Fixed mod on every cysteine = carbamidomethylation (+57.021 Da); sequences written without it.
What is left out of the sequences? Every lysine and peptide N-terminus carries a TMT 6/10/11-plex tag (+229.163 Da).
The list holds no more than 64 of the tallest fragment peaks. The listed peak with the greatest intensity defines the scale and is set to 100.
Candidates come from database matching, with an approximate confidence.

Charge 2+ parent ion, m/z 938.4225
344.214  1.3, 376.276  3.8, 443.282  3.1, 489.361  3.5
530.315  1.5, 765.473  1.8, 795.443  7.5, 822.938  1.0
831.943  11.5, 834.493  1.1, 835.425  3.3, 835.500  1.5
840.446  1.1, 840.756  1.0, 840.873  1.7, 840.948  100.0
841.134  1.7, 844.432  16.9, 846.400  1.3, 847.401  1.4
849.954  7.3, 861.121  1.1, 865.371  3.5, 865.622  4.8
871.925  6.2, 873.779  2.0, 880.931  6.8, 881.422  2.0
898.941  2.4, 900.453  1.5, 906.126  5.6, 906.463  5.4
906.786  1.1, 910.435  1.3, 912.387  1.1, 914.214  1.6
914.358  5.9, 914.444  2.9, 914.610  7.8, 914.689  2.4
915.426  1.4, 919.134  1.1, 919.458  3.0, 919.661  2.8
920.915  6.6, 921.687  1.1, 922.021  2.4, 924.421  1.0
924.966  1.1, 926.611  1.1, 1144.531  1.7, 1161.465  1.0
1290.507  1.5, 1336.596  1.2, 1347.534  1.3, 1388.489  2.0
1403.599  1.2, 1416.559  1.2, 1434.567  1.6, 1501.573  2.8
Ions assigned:
- 344.214: b1
- 376.276: y1
- 443.282: b2
- 489.361: y2
- 530.315: b3
- 765.473: y4
- 834.493: y5-H3PO4
- 846.400: b6-H3PO4
- 847.401: b6-H3PO4 M+1
Sequence: NVSS[Phospho]CSS[Phospho]FELK (toss-up); NVSSCS[Phospho]S[Phospho]FELK (long shot)
The peaks do not settle the modification site.
Protein: Oocyst rupture protein 2, putative (PF3D7_1439500, Q8IL74)
Position in protein: 571-581
Protein's organism: Plasmodium falciparum

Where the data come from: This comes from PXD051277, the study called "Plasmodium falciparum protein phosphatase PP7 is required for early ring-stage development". Sample species: Plasmodium falciparum 3D7. The sample: strain: 3D7 DiCre PP7-HA:loxP; material: schizonts (saponin-lysed parasite pellet); medium: RPMI 1640 with Albumax II in human erythrocytes; extract: SMOAC phosphopeptide enrichment, basic reversed-phase fractionation; tmt channels: vehicle (DMSO) vs rapamycin-induced PP7 disruption, 5 each; fraction: fraction 4. Enzymatic digestion was performed using trypsin. Instrument: Orbitrap Eclipse; fragmentation: CID.